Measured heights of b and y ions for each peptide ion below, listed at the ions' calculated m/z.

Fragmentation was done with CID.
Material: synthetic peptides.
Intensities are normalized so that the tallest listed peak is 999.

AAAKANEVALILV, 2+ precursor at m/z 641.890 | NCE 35
1. 231.170;60 [y2]
2. 342.214;20 [b4]
3. 344.254;30 [y3]
4. 413.251;40 [b5]
5. 457.338;20 [y4]
6. 470.267;210 [b10^2]
7. 527.294;999 [b6]
8. 528.376;50 [y5]
9. 535.334;20 [y10^2]
10. 570.853;30 [y11^2]
11. 583.351;879 [b12^2]
12. 606.372;30 [y12^2]
13. 627.444;60 [y6]
14. 656.336;20 [b7]
15. 755.405;50 [b8]
16. 756.487;20 [y7]
17. 826.442;50 [b9]
18. 939.526;170 [b10]
19. 941.567;10 [y9]
20. 1052.610;200 [b11]

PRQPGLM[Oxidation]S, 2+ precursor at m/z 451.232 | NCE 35
1. 253.085;100 [y2]
2. 254.161;100 [b2]
3. 325.193;30 [b6^2]
4. 366.169;110 [y3]
5. 382.220;200 [b3]
6. 398.710;999 [b7^2]
7. 423.191;20 [y4]
8. 520.244;190 [y5]
9. 536.294;40 [b5]
10. 648.302;40 [y6]
11. 649.378;240 [b6]
12. 804.403;20 [y7]

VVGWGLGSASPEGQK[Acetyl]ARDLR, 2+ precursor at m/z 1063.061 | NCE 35
1. 403.230;20 [y3]
2. 499.266;20 [b5]
3. 612.350;20 [b6]
4. 630.368;10 [y5]
5. 649.844;20 [y11^2]
6. 685.363;20 [y12^2]
7. 728.879;30 [y13^2]
8. 756.404;10 [b8]
9. 757.390;30 [y14^2]
10. 783.899;30 [b16^2]
11. 800.474;20 [y6]
12. 813.932;30 [y15^2]
13. 827.441;50 [b9]
14. 842.442;30 [y16^2]
15. 914.473;30 [b10]
16. 935.482;50 [y17^2]
17. 963.993;50 [y18^2]
18. 976.005;20 [b19^2]
19. 985.554;300 [y8]
20. 1011.526;20 [b11]
21. 1013.527;30 [y19^2]
22. 1140.568;40 [b12]
23. 1211.649;40 [y10]
24. 1298.681;30 [y11]
25. 1513.772;20 [y14]
26. 1566.791;10 [b16]
27. 1722.892;50 [b17]
28. 1837.919;999 [b18]
29. 1951.003;60 [b19]